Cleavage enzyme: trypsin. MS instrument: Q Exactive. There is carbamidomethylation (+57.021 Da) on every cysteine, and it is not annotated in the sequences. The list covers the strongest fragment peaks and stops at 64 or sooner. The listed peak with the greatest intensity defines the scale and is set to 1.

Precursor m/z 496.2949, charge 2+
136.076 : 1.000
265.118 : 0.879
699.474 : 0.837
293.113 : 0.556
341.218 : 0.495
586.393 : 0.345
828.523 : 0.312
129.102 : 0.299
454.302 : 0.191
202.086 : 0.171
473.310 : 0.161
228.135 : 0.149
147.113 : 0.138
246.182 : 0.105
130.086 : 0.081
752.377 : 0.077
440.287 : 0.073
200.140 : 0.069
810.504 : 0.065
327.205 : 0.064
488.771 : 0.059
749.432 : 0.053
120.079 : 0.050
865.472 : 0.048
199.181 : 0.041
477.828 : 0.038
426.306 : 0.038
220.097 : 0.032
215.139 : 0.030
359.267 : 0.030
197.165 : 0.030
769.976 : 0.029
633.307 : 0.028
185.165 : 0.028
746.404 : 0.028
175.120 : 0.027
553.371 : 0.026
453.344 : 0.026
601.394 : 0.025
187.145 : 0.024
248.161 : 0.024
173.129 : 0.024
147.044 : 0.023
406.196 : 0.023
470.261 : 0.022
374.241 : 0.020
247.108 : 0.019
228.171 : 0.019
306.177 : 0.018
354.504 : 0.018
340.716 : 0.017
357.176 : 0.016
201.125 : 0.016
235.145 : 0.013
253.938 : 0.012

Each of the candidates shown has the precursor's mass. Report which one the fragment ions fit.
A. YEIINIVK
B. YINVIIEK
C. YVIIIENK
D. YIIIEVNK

Answer A: YEIINIVK. Matching the b and y ions to the spectrum gives 10 for A, 3 for B, 2 for C and 2 for D.

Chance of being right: 99%
Peaks accounted for: {"y1-H2O": 129.102, "y1-NH3": 130.086, "immonium Y": 136.076, "y1": 147.113, "internal IN-CO": 200.140, "internal IN": 228.135, "y2-H2O": 228.171, "y2": 246.182, "a2": 265.118, "b2": 293.113, "internal NIV": 327.205, "internal IIN": 341.218, "y3": 359.267, "b3": 406.196, "internal INIV": 440.287, "internal IINI": 454.302, "internal EIIN": 470.261, "y4": 473.310, "y5": 586.393, "y6": 699.474, "b6": 746.404, "y7-H2O": 810.504, "y7": 828.523}